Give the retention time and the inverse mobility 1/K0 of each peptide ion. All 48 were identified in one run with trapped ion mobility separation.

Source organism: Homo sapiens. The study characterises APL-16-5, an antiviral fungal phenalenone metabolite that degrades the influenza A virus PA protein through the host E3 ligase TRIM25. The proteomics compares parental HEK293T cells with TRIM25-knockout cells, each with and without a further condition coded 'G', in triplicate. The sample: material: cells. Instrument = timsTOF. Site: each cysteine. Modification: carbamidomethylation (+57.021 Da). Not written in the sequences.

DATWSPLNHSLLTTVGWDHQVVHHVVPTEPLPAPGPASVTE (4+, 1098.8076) RT 76.2 min; 1/K0 = 1.164
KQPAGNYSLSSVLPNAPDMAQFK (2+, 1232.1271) RT 63.2 min; 1/K0 = 1.317
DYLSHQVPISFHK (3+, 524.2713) RT 39.0 min; 1/K0 = 0.830
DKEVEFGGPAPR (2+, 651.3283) RT 19.5 min; 1/K0 = 0.944
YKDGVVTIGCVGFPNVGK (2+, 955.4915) RT 54.3 min; 1/K0 = 1.153
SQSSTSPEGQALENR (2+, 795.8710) RT 12.8 min; 1/K0 = 1.049
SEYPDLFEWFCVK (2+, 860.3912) RT 87.2 min; 1/K0 = 1.071
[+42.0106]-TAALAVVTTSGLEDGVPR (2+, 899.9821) RT 82.2 min; 1/K0 = 1.195
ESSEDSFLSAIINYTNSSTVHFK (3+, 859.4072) RT 84.1 min; 1/K0 = 1.042
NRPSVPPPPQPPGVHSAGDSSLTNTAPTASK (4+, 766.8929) RT 31.6 min; 1/K0 = 0.929
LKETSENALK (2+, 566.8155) RT 7.8 min; 1/K0 = 0.913
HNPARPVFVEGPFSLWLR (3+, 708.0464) RT 74.8 min; 1/K0 = 0.910
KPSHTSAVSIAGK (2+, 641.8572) RT 7.2 min; 1/K0 = 0.956
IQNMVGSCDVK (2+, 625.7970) RT 19.3 min; 1/K0 = 0.925
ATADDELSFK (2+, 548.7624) RT 28.4 min; 1/K0 = 0.871
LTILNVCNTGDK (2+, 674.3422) RT 42.3 min; 1/K0 = 0.964
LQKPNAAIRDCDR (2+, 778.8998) RT 8.4 min; 1/K0 = 1.038
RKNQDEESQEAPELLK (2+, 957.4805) RT 17.2 min; 1/K0 = 1.139
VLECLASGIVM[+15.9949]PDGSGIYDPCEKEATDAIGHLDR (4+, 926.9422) RT 65.9 min; 1/K0 = 1.150
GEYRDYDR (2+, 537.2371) RT 7.2 min; 1/K0 = 0.871
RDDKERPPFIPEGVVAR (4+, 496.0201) RT 36.0 min; 1/K0 = 0.821
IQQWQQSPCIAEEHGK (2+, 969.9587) RT 24.6 min; 1/K0 = 1.130
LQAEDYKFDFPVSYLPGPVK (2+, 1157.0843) RT 74.5 min; 1/K0 = 1.284
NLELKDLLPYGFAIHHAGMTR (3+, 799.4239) RT 67.6 min; 1/K0 = 1.077
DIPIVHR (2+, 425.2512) RT 22.4 min; 1/K0 = 0.783
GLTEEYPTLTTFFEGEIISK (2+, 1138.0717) RT 84.9 min; 1/K0 = 1.269
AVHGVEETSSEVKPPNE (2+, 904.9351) RT 17.3 min; 1/K0 = 1.090
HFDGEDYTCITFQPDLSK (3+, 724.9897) RT 53.8 min; 1/K0 = 0.972
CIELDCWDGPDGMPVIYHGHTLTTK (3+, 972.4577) RT 61.4 min; 1/K0 = 1.081
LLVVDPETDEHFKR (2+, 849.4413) RT 34.1 min; 1/K0 = 1.109
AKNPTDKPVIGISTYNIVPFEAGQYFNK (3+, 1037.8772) RT 70.3 min; 1/K0 = 1.048
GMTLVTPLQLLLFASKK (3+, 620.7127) RT 89.2 min; 1/K0 = 0.905
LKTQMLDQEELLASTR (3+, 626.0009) RT 45.5 min; 1/K0 = 0.875
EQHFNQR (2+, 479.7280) RT 6.6 min; 1/K0 = 0.809
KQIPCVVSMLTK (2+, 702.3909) RT 45.6 min; 1/K0 = 1.006
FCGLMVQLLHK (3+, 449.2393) RT 58.8 min; 1/K0 = 0.785
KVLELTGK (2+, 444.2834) RT 14.1 min; 1/K0 = 0.810
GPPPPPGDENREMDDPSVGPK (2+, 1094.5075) RT 21.3 min; 1/K0 = 1.229
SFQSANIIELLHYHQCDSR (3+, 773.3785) RT 60.5 min; 1/K0 = 0.984
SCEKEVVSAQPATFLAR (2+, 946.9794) RT 39.3 min; 1/K0 = 1.163
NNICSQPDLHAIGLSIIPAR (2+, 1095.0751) RT 64.9 min; 1/K0 = 1.266
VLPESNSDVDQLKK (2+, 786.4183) RT 19.9 min; 1/K0 = 1.073
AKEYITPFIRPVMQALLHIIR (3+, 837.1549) RT 87.2 min; 1/K0 = 0.987
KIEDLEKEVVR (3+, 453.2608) RT 28.1 min; 1/K0 = 0.791
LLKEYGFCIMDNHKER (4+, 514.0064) RT 34.7 min; 1/K0 = 0.810
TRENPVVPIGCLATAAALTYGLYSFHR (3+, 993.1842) RT 83.8 min; 1/K0 = 1.186
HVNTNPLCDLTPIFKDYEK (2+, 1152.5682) RT 65.0 min; 1/K0 = 1.266
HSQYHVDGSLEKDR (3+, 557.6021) RT 8.1 min; 1/K0 = 0.855